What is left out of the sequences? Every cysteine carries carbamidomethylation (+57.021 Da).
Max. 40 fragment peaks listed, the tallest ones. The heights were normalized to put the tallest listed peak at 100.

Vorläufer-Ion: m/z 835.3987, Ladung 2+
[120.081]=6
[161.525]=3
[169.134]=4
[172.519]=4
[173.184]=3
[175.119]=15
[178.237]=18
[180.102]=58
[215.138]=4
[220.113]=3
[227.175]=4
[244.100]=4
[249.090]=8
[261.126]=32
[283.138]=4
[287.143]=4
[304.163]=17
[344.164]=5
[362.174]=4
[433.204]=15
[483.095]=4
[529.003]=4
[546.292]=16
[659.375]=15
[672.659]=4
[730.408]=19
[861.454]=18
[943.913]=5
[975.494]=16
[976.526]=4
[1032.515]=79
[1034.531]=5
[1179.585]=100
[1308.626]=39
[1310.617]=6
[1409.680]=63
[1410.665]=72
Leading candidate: LM(+15.99)TEFGNMALIEER
Estimated confidence: firm
Mods: oxidation on M2; Mass error: -1.4 ppm; Explained intensity: 69%; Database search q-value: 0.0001; From protein: Periodic tryptophan protein 2 homolog (LOC113506819, A0A7E5WX98); Position in protein: 679-692; Species: Trichoplusia ni; Precursor neutral mass: 1668.783 Da
Peak assignments: 175.119 is y1; 304.163 is y2; 433.204 is y3; 546.292 is y4; 659.375 is y5; 730.408 is y6; 861.454 is y7; 975.494 is y8; 1032.515 is y9; 1179.585 is y10; 1308.626 is y11; 1409.680 is y12; 261.126 is b2; 362.174 is b3; 344.164 is b3-H2O; 227.175 is internal LI; 249.090 is internal M(+15.99)T; 120.081 is imm. F

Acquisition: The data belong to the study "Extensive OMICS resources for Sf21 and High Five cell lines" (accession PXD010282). Organisms in this study: Spodoptera frugiperda and Trichoplusia ni. Sample details: strain: High Five; material: cells; extract: tryptic peptides, high pH reversed-phase prefractionated; method: MaxQuant Andromeda peak list, HCD FTMS. Protease for the digest: trypsin. The software merged each recognised isotope cluster into one peak at charge 1.